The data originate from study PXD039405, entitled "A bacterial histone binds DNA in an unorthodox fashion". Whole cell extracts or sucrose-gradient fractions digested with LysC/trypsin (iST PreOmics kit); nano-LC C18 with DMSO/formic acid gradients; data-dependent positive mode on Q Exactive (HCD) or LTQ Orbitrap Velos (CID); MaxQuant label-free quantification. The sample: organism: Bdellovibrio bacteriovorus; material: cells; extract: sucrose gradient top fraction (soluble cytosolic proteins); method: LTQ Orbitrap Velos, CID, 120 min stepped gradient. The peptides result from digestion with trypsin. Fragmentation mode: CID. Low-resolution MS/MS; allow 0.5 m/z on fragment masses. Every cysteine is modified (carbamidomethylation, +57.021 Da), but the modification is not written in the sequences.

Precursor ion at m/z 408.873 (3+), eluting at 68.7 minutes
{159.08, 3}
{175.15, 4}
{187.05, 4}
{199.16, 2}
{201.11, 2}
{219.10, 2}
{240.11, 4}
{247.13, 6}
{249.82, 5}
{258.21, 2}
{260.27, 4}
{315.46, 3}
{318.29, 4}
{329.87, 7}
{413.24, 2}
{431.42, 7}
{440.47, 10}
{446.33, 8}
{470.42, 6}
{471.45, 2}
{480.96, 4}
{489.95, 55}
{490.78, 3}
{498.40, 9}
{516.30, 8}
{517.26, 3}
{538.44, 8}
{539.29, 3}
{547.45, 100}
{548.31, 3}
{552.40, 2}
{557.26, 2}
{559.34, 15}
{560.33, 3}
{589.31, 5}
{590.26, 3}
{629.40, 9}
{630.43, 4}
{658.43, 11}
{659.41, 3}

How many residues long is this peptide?
The peptide is 10 residues long.

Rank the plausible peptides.
* MDVEDHPLIR (confidence 0.99)

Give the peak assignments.
175.15 = y1+; 247.13 = b2+; 440.47 = y7++; 489.95 = y8++; 498.40 = y4+; 538.44 = y9-H2O++; 547.45 = y9++